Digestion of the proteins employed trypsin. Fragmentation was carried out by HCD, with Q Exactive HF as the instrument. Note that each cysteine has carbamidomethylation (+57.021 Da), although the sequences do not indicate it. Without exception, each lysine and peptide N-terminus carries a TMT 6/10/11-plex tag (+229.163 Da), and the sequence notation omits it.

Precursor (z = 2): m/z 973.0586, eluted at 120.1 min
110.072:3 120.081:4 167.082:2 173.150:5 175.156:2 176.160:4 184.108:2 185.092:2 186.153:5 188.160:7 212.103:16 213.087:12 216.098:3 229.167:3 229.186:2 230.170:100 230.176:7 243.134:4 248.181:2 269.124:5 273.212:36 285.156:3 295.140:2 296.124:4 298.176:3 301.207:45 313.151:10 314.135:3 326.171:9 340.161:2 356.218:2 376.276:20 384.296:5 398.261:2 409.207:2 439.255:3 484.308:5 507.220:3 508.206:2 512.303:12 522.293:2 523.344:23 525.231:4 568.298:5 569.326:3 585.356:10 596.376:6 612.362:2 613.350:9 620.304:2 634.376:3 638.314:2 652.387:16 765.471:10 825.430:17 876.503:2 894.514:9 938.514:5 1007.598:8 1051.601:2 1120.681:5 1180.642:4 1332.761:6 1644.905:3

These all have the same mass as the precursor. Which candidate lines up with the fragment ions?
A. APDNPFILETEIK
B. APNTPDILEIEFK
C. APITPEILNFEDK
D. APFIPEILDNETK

B

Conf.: 0.99
Ion assignments: imm(F) 120.08, int PN-CO 184.11, int PD-CO 185.09, int PN 212.10, int PD 213.09, int NT 216.10, tag ion 230.17, int LE 243.13, a1 273.21, int PNT-H2O 295.14, int TPD-H2O 296.12, b1 301.21, int PNT 313.15, int TPD 314.14, int PDI 326.17, int ILE 356.22, y1 376.28, b2 398.26, int PDIL 439.26, a3 484.31, b3 512.30, y2 523.34, int PNTPD 525.23, int PDILE 568.30, a4 585.36, b4 613.35, y3-H2O 634.38, int PNTPDI 638.31, y3 652.39, y4 765.47, b6 825.43, y5-H2O 876.50, y5 894.51, b7 938.51, y6 1007.60, b8 1051.60, y7 1120.68, b9 1180.64, y9 1332.76, y12 1644.91